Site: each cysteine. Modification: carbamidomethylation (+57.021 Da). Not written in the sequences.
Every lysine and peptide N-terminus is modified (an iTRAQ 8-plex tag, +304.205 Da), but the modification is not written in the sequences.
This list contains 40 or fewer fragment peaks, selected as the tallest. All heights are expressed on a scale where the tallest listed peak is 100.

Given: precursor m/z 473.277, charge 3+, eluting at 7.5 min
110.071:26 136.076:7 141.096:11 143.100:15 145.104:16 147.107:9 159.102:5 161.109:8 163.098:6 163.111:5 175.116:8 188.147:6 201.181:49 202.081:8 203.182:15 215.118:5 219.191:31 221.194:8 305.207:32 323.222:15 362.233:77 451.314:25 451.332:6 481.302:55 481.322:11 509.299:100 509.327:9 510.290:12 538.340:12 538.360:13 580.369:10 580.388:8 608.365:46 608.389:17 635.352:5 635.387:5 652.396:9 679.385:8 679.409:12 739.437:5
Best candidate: GFVASNSK
Posterior probability: 99%
Mods: only the fixed ones
Molecular formula: C49[13C]14H104N16[15N]2O18
Calculated mass: 1416.8186 Da
Matched intensity: 49%
Observed mass: 1416.809 Da
Annotation: [(202.081, "internal-SN"), (362.233, "b1"), (451.314, "y1"), (481.302, "a2"), (509.299, "b2"), (538.360, "y2"), (580.369, "a3"), (608.365, "b3"), (652.396, "y3"), (679.409, "b4"), (739.437, "y4")]

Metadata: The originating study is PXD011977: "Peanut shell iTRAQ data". The sample originates from Arachis hypogaea. The sample: run type: fraction series; material: shell; extract: high-pH reversed-phase peptide fraction; itraq channels: mixed treatment conditions. Digestion: trypsin. The data come from TripleTOF 5600.